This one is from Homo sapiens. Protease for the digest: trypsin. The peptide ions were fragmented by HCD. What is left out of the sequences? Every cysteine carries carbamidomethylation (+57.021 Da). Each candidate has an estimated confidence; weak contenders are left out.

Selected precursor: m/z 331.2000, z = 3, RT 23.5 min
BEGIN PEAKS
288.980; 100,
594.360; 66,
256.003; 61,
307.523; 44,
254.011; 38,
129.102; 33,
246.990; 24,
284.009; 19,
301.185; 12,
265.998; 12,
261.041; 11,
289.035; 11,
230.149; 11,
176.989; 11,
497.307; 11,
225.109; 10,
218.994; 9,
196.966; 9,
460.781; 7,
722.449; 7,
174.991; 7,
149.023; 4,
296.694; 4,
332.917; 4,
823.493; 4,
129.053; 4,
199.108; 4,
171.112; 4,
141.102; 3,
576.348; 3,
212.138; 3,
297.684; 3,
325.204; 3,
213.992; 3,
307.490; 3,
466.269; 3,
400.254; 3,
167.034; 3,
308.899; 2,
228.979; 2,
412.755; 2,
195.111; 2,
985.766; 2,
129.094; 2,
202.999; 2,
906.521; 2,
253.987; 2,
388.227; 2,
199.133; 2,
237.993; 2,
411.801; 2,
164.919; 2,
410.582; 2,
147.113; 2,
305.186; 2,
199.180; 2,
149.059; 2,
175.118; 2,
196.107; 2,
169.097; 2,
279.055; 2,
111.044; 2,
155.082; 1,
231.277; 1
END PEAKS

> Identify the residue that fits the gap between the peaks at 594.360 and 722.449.
A gap of 128.089 fits lysine (K), residue mass 128.095.

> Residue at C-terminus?
K = lysine.

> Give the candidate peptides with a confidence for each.
APTKPPVGPK
Confidence in the match: fairly high, 90%

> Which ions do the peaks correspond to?
129.102 (y_1-H2O), 141.102 (a_2), 147.113 (y_1), 169.097 (b_2), 297.684 (y_6++), 301.185 (y_3), 307.523 (y_9+++), 400.254 (y_4), 460.781 (y_9++), 497.307 (y_5), 594.360 (y_6), 722.449 (y_7), 823.493 (y_8)